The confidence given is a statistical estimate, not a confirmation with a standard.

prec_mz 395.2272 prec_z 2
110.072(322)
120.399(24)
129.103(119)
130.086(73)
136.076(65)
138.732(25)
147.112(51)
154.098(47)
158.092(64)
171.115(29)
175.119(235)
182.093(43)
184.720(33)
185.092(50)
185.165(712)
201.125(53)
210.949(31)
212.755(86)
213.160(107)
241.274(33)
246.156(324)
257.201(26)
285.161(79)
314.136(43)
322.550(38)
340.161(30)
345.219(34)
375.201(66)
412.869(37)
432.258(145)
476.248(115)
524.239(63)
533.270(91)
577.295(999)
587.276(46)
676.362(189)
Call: IVTTEAR
Est. probability: 95%
Modifications: none
Bonds covered: 6 of 6
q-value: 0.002
Neutral mass: 788.440 Da
Order not fixed by the main ion series: none
Interpreted peaks:
- y5, 577.295
- a2, 185.165
- y2, 246.156
- y1, 175.119
- y6, 676.362
- y4, 476.248
- b2, 213.160
- y3, 375.201
- y1-NH3, 158.092
- int VT, 201.125

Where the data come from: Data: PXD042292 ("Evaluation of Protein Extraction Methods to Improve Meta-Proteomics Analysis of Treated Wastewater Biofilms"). Digestion: trypsin. Recorded on Q Exactive HF.